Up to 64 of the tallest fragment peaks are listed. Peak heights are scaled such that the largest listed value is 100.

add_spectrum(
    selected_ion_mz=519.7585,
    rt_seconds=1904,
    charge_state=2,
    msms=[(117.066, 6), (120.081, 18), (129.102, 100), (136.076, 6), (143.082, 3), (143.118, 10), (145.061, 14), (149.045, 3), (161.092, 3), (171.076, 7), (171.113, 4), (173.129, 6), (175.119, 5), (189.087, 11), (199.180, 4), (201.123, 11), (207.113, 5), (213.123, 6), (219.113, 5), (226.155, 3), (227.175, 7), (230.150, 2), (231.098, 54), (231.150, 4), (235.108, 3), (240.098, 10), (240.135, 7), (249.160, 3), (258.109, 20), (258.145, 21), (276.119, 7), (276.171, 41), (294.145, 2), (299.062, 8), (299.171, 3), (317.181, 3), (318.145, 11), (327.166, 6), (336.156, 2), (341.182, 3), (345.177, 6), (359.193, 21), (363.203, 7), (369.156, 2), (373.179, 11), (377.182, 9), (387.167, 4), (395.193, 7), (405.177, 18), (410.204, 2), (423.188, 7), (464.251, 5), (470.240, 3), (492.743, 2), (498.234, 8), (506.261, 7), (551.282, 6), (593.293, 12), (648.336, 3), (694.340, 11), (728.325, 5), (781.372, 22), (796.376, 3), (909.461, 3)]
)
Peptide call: SGLSTSFKPD (0.99)
Modified residues: none
Matched intensity: 43%
Cleavages seen: 7 of 9
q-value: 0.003
Protein: rRNA N-glycosylase (BVRB_4g097610, A0A0J8E469)
Position in protein: 218-227
Taxon: Beta vulgaris
Observed mass: 1037.502 Da
Specificity: one end was not made by the enzyme
Order not fixed by the main ion series: S1-G2, P9-D10
Identified fragments:
231.098: y2
781.372: y7
359.193: y3
258.145: b3
258.109: int. STS-H2O
120.081: imm(F)
145.061: b2
593.293: y5
694.340: y6
318.145: int. TSF-H2O
276.119: int. STS
363.203: int. SFK
240.135: b3-H2O
506.261: y4
423.188: int. STSF
345.177: b4
327.166: b4-H2O
117.066: a2
464.251: int. TSFK
341.182: y3-H2O
317.181: a4
230.150: a3
336.156: int. TSF

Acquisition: Salmon, beef fat and beetroot were mixed in 20% steps (21 mixtures), cooked repeatedly in ceramic vessels and the charred foodcrust was sampled after the 1st, 5th and 9th cooking and after 52 days of burial. Proteomics tested how well the recovered proteins reflect the food input. This deposit holds a few food reference runs and a foodcrust run. The enzyme used for digestion was trypsin. The measurements used Orbitrap Fusion as the mass spectrometer and HCD for fragmentation.